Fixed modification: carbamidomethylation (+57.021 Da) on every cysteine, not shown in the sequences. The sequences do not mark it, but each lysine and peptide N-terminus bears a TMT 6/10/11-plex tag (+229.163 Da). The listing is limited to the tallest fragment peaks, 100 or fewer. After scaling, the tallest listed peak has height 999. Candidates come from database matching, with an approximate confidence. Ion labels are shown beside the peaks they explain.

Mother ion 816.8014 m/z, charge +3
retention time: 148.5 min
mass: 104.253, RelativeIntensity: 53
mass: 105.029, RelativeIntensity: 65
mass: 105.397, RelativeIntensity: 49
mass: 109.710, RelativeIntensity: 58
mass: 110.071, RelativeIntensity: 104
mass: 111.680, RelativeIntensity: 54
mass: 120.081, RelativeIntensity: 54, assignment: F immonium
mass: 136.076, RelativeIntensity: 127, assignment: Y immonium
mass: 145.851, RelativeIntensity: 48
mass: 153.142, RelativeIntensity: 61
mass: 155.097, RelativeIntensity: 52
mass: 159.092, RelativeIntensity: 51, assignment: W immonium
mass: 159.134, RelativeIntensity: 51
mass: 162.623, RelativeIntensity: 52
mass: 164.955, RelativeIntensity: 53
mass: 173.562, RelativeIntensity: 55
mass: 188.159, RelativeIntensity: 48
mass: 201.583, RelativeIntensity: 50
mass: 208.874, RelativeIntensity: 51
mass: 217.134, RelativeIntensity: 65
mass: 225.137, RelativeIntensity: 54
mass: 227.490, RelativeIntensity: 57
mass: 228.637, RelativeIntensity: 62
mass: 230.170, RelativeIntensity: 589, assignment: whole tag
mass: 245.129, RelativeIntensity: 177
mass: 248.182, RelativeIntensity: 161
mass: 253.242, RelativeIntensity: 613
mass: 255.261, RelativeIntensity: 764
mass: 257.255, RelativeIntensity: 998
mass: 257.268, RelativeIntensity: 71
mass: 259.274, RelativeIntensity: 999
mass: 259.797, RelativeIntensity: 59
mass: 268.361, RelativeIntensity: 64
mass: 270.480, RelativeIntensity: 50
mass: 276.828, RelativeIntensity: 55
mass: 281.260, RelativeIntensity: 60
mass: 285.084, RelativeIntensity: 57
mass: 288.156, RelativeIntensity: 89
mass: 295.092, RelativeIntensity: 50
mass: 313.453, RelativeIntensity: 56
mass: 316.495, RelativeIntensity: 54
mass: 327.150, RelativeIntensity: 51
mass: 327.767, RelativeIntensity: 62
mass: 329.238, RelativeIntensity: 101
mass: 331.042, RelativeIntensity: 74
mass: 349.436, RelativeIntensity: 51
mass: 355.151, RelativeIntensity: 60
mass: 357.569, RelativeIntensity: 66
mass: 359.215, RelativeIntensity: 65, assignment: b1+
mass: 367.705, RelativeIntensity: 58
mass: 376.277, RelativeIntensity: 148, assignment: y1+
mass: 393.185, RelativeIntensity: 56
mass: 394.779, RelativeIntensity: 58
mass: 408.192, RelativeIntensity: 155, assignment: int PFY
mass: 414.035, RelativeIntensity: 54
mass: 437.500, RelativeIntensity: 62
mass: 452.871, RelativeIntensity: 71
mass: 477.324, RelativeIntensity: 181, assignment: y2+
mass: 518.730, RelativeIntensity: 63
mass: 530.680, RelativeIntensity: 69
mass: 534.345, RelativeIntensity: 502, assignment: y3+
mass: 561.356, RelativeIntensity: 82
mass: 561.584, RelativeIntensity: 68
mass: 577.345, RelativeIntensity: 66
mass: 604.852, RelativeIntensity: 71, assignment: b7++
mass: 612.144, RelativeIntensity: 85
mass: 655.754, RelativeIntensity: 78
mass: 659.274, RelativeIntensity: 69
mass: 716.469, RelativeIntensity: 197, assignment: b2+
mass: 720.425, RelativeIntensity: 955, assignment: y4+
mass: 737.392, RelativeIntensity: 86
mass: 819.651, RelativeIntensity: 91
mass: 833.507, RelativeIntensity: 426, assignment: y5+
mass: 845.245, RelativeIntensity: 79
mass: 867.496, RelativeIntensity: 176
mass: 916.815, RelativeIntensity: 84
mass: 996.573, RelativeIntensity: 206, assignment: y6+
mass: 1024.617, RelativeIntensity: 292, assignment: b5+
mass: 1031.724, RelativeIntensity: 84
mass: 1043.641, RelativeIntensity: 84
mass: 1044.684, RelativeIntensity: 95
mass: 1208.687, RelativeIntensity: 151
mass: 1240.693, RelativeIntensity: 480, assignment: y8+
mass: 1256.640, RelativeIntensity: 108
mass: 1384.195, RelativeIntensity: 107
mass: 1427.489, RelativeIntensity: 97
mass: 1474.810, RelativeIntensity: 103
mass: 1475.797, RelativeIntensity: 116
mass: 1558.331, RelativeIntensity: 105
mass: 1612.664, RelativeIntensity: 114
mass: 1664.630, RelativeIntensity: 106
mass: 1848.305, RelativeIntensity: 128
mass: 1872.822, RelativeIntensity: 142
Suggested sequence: EKPPNPSPFYIWGTK
Reliability: confident
Monoisotopic mass: 2447.3822 Da
Intensity explained: 33%
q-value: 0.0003
From protein: Cytoplasmic FMR1-interacting protein (MGAL_10B046681, A0A8B6F6V7)
Location: 882-896
Precursor neutral mass: 2447.382 Da
Residues whose order the peaks leave open: P3-N5, P6-S7, P8-F9

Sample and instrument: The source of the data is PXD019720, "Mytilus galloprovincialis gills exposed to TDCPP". Source species: Mytilus galloprovincialis. Sample conditions: run type: fraction series; material: gills; mixed conditions: control, solvent control (acetone) and TDCPP 10 µg/L at 7 and 28 days; extract: high pH reversed-phase peptide fraction; fraction: fraction 8. Protease: trypsin. Mass spectrometer: LTQ Orbitrap Elite.